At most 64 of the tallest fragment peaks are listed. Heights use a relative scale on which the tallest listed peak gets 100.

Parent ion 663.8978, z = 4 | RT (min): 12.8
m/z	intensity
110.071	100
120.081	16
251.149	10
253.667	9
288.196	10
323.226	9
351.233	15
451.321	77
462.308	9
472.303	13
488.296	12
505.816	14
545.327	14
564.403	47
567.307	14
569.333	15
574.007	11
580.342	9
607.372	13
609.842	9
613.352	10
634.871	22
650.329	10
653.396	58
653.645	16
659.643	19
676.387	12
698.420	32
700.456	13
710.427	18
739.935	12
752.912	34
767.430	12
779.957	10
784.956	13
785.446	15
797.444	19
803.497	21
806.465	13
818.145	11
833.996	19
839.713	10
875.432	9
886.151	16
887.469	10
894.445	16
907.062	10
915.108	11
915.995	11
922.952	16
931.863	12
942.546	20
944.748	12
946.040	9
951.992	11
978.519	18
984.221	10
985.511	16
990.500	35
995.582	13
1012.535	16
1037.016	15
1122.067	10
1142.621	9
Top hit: [+304.2071]-R[+0.9840]LIDLHTNVATAVLEHIK[+304.2071]
Match confidence: 0.40
Observed mass: 2651.562 Da
Peaks accounted for:
m/z 110.071: imm H
m/z 451.321: y1
m/z 564.403: y2
m/z 634.871: b8^2+
m/z 803.497: b4
m/z 797.444: b12-NH3^2+
m/z 659.643: prec-NH3^4+
m/z 351.233: y3^2+
m/z 569.333: b7-NH3^2+
m/z 472.303: y5^2+
m/z 288.196: b2^2+
m/z 462.308: b1

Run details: Material from Homo sapiens was analysed. Urea lysis, LysC/trypsin digestion, HLB desalting, TMT labelling with a pooled internal standard per batch, high-pH reversed-phase offline fractionation, nano C18 180-min gradient, data-dependent HCD MS/MS on Orbitrap Astral. Sample conditions: run type: fraction series; material: spinal cord tissue; extract: high-pH reversed-phase peptide fraction; fraction: 23. Proteins were proteolysed with trypsin. Data were collected with HCD fragmentation on Orbitrap Astral.